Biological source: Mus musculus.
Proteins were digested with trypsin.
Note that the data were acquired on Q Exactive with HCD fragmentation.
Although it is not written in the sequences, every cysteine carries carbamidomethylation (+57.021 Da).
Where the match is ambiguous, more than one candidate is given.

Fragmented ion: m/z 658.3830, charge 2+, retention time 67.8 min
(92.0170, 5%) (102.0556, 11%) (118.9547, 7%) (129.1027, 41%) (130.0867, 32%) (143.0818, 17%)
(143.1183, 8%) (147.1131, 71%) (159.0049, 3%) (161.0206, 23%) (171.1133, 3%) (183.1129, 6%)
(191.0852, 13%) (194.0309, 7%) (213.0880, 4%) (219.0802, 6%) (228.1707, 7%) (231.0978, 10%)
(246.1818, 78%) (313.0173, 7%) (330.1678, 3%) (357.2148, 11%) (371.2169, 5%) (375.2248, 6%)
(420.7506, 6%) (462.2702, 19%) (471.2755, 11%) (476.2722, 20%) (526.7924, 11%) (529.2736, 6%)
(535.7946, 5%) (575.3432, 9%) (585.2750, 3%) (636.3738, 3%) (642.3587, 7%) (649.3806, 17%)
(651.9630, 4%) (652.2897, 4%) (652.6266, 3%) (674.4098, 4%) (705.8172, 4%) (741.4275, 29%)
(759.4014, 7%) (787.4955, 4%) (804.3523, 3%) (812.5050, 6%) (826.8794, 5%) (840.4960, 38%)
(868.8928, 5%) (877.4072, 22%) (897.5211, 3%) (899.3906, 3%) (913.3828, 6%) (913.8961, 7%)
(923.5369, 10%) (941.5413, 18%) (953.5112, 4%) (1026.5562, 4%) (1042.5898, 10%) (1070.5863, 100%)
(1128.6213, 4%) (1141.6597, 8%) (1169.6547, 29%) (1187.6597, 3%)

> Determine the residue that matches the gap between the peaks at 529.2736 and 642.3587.
The gap equals 113.0851 and corresponds to leucine or isoleucine (L/I), which has a residue mass of 113.0841.

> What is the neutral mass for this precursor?
1314.751 Da = 2 × (m/z − 1.00728).

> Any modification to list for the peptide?
None.

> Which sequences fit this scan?
AVSRDIVVTEVK [almost certain]

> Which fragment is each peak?
147.1131: y1, 246.1818: y2, 375.2248: y3, 476.2722: y4, 575.3432: y5, 674.4098: y6, 787.4955: y7, 171.1133: b2, 529.2736: b5, 642.3587: b6, 741.4275: b7, 371.2169: b7++, 840.4960: b8, 420.7506: b8++, 941.5413: b9, 471.2755: b9++, 1070.5863: b10, 535.7946: b10++, 1169.6547: b11, 129.1027: y1-H2O, 130.0867: y1-NH3, 228.1707: y2-H2O, 357.2148: y3-H2O, 1128.6213: y10-NH3, 923.5369: b9-H2O, 462.2702: b9-H2O++, 526.7924: b10-H2O++, 143.1183: a2, 812.5050: a8, 1042.5898: a10, 1141.6597: a11, 649.3806: parent-H2O++, 213.0880: int(TE-H2O), 231.0978: int(TE), 330.1678: int(VTE), 102.0556: Imm-E

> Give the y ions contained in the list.
y1, y2, y3, y4, y5, y6 and y7.

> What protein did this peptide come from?
Molybdenum cofactor biosynthesis protein 1 (Mocs1, Q5RKZ7), residues 610 to 621.

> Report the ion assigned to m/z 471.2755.
At m/z 471.2755: b9++, corresponding to the first 9 residues (AVSRDIVVT), charge 2+.